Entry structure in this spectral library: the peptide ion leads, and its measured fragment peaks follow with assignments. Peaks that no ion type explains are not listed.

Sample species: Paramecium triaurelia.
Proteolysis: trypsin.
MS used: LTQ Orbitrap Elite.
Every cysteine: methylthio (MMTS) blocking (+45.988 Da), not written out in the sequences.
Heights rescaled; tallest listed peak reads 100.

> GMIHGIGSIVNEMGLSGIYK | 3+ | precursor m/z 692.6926
104.054 (4) immonium M
136.077 (6) immonium Y
147.114 (5) y1
251.150 (6) int IH
310.175 (20) y2
343.162 (6) int VNE
424.724 (4) b9-18^2
433.730 (6) b9^2
439.212 (6) b4
480.282 (12) y4
483.267 (5) b10^2
496.234 (7) b5
540.289 (7) b11^2
567.316 (29) y5
596.296 (5) b12-17^2
604.809 (18) b12^2
609.319 (16) b6
666.338 (7) b7
680.400 (13) y6
735.361 (19) b8-18
737.420 (100) y7
753.371 (33) b8
848.446 (45) b9-18
866.455 (47) b9
868.460 (64) y8
965.526 (34) b10
979.492 (7) y9-18
997.502 (23) y9
1079.568 (12) b11
1094.526 (11) y10-17
1111.545 (50) y10
1208.611 (19) b12
Estimated probability: 99%

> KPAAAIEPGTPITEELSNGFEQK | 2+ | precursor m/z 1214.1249
129.102 (4) y1-18
169.098 (1) int PA
214.119 (1) int AAA
226.155 (6) b2
240.134 (7) int PAA
258.144 (5) y2-17
275.171 (10) y2
279.181 (4) b3-18
297.191 (7) b3
311.171 (11) int PAAA
368.228 (10) b4
386.203 (4) y3-18
404.215 (8) y3
424.254 (8) int PAAAI
439.266 (18) b5
524.352 (7) a6
552.349 (41) b6
608.303 (9) y5
663.381 (7) b7-18
681.393 (100) b7
722.347 (8) y6
809.380 (12) y7
835.465 (4) b9
918.503 (4) b10-18
922.463 (8) y8
936.517 (27) b10
1051.495 (7) y9
1146.651 (9) b12
1150.075 (5) y22^2
1180.537 (4) y10
1205.114 (30) prec-18^2
1247.693 (4) b13
1281.602 (8) y11
1376.736 (5) b14
1491.732 (28) y13
1618.855 (7) b16
1729.824 (4) y16-17
1746.848 (56) y16
1875.880 (8) y17
Estimated probability: 99%

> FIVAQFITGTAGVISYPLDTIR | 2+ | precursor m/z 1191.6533
136.076 (13) immonium Y
171.112 (7) int VA
175.119 (11) y1
200.102 (7) int AQ
233.164 (17) a2
261.159 (44) b2
299.173 (18) int VAQ
347.172 (16) int AQF
360.226 (25) b3
389.252 (19) y3
431.266 (16) b4
446.239 (14) int VAQF
460.257 (11) int AQFI
531.332 (11) a5
559.327 (24) b5
706.395 (40) b6
714.412 (70) y6
877.482 (26) y7
964.506 (50) y8
1077.584 (56) y9
1233.683 (84) y11
1304.721 (52) y12
1405.762 (27) y13
1462.793 (95) y14
1563.838 (100) y15
1676.919 (39) y16
Estimated probability: 99%